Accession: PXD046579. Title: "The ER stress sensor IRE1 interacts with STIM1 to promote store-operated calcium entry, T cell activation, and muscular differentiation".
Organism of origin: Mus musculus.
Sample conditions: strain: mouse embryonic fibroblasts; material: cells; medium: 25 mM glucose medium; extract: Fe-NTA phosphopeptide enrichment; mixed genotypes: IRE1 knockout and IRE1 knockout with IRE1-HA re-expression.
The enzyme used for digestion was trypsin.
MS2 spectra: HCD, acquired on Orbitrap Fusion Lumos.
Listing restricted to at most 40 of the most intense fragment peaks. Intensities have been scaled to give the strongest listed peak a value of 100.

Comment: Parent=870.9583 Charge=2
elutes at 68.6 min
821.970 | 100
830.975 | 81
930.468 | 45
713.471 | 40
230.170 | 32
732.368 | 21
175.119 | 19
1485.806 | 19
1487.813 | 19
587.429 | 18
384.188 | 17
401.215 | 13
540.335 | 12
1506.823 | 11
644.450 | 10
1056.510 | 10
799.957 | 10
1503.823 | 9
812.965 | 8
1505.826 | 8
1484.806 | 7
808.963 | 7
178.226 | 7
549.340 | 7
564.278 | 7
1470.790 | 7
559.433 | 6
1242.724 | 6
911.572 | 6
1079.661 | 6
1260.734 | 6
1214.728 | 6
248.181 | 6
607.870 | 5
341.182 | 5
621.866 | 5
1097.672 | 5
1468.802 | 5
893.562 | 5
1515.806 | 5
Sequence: [TMT6plex]-K[TMT6plex]GS[Phospho]PTPAYPER
Conf.: very strong
Modifications: a TMT 6/10/11-plex tag on the N-terminus, a TMT 6/10/11-plex tag on K1 and phosphorylation on S3
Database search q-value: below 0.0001
Protein match: Protein FAM83H (Fam83h, Q148V8)
Marked peaks:
mz,ion
175.119,y1
230.170,tag ion
384.188,y3-NH3
401.215,y3
540.335,b7-H3PO4^2+
559.433,a1
564.278,y4
587.429,b1
621.866,b8-H3PO4^2+
644.450,b2
713.471,b3-H3PO4
732.368,y6
821.970,precursor-H3PO4^2+
911.572,b5-H3PO4
930.468,y8
1056.510,y10-H3PO4
1079.661,b7-H3PO4
1242.724,b8-H3PO4